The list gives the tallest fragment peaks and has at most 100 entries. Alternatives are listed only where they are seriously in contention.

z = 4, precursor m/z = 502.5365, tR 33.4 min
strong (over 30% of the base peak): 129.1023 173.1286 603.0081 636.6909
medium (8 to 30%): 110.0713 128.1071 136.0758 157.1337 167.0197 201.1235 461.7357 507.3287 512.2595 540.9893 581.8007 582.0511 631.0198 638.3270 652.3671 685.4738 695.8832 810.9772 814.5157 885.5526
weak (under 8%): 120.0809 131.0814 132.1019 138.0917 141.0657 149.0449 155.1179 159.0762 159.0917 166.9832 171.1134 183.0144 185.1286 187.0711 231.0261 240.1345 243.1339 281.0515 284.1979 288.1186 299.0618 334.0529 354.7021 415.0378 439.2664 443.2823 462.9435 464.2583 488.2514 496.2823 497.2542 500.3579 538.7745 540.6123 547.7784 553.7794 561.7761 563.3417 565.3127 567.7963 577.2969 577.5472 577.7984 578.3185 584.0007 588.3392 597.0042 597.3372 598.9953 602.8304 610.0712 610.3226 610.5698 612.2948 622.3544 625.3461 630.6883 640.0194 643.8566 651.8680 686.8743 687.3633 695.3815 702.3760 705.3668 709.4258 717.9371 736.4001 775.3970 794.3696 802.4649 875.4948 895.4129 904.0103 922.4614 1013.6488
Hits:
1. VTGEWGRAHKAEGKVRLL (0.99)
Modifications: none
Calculated monoisotopic mass: 2006.1174 Da
Share of listed intensity explained: 45%
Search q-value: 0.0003
Taxon: Homo sapiens
Stretches of unproven order: G6-H9, G13-K14, V15-L17
Peaks accounted for:
132.1019,y1+
500.3579,y4+
685.4738,y6+
814.5157,y7+
885.5526,y8+
443.2823,y8++
1013.6488,y9+
507.3287,y9++
717.9371,y13++
810.9772,y14++
540.9893,y14+++
875.4948,y15++
584.0007,y15+++
904.0103,y16++
603.0081,y16+++
636.6909,y17+++
201.1235,b2+
709.4258,y13-NH3++
802.4649,y14-NH3++
240.1345,b3-H2O+
173.1286,a2+
131.0814,internal TG-CO
141.0657,internal TG-H2O
159.0762,internal TG
187.0711,internal GE
288.1186,internal TGE
110.0713,imm(H)
159.0917,imm(W)

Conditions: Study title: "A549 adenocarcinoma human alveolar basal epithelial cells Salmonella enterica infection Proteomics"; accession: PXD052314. Species listed for the study: Escherichia coli and Homo sapiens. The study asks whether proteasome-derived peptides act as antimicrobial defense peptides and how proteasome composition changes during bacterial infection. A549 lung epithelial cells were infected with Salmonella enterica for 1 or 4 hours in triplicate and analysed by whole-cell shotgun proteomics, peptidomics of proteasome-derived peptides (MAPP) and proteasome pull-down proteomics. Protease: none. Acquisition details: instrument Orbitrap Exploris 480, fragmentation HCD.